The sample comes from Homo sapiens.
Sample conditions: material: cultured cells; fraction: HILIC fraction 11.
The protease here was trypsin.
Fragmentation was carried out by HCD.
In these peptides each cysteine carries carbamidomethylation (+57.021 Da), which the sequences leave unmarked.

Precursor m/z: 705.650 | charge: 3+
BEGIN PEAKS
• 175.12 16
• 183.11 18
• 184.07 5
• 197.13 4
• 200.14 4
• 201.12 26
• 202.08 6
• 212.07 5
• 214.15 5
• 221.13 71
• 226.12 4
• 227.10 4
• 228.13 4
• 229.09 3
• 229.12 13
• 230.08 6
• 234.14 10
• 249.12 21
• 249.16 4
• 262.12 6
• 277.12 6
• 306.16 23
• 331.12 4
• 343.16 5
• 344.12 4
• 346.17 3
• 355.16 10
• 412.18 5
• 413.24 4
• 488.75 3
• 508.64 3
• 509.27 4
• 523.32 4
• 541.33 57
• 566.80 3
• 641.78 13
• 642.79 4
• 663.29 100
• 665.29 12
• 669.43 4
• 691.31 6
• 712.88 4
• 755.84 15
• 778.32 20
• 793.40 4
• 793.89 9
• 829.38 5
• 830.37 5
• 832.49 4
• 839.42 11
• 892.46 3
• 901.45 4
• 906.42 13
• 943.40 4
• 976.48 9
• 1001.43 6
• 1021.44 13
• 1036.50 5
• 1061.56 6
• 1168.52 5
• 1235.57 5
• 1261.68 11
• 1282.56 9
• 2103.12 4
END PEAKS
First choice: LDNNFEVNFDKDPMEMR picked at isotope +1
ID confidence: 90%
Chemical formula: C90H136N24O31S2; Calculated monoisotopic mass: 2112.9245 Da; Intensity explained: 49%; Backbone bonds with an ion: 13 of 16; Taxon: Homo sapiens; Measured neutral mass: 2113.928 Da (M+1 peak); Residues whose order the peaks leave open: L1-D2, P13-E15
Annotation:
175.12: y1+
201.12: a2+
202.08: int DN-CO
229.09: int NN
229.12: b2+
230.08: int DN
249.12: int FE-CO
262.12: int NF
277.12: int FE
306.16: y2+
343.16: b3+
344.12: int DNN
641.78: y10++
663.29: y5+
691.31: y11++
755.84: y12++
778.32: y6+
829.38: y13++
906.42: y7+
1021.44: y8+
1168.52: y9+
1282.56: y10+